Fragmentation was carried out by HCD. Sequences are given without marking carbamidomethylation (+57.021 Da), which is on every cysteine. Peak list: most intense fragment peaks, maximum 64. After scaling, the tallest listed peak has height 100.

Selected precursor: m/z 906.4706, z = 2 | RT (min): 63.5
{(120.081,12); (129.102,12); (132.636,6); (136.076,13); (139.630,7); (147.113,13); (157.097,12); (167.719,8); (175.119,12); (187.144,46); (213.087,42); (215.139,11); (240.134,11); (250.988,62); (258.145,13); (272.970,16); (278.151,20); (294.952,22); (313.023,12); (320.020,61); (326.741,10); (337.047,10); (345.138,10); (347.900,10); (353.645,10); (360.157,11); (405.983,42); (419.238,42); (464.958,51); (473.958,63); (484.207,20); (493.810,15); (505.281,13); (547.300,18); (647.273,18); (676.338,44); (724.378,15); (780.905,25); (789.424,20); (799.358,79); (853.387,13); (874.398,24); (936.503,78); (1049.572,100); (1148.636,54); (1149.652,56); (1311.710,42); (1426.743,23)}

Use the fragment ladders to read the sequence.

Precursor m/z 906.4706 at 2+ works out to 1810.927 Da neutral mass.

y series, read from the C-terminus, beginning at water plus a proton (19.018):
y1 175.119: +156.101 = R
y3 419.238: +244.119 = possibly F + P, or L/I + M (order not shown)
y4 547.300: +128.062 = Q
y5 676.338: +129.038 = E
y6 789.424: +113.086 = L/I
y7 936.503: +147.079 = F
y8 1049.572: +113.069 = L/I
y9 1148.636: +99.064 = V
y10 1311.710: +163.074 = Y
From the final y ion to the whole peptide (MH+): 500.22 = a gap (residues unknown)

b ions read from the N-terminal end; the starting point is a proton (1.007):
b? 157.097: +156.090 = possibly R, or G + V (order not shown)
b? 258.145: +101.048 = T

Between the cleavages of b 258.145 and y 1311.710, by the precursor mass: 243.09 = possibly D + Q, or E + N, or G + W (order not shown)

Together the steps give {156.090}T{243.09}YVLFLEQ{244.119}R, with each open stretch written as its mass. Read L as L or I.

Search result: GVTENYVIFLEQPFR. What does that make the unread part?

156.090 Da is GV, whose residues add up to 156.090.
243.09 Da is EN, whose residues add up to 243.086.
244.119 Da is PF, whose residues add up to 244.121.
Whole peptide: calculated 1810.925 Da, measured 1810.927.

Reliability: 99%
Matched peaks:
- 175.119: y(1)+
- 419.238: y(3)+
- 547.300: y(4)+
- 676.338: y(5)+
- 789.424: y(6)+
- 936.503: y(7)+
- 1049.572: y(8)+
- 1148.636: y(9)+
- 1311.710: y(10)+
- 157.097: b(2)+
- 258.145: b(3)+
- 240.134: b(3)-H2O+
- 484.207: b(5)-NH3+
- 647.273: b(6)-NH3+
- 129.102: a(2)+
- 345.138: internal-TEN
- 120.081: immonium F
- 136.076: immonium Y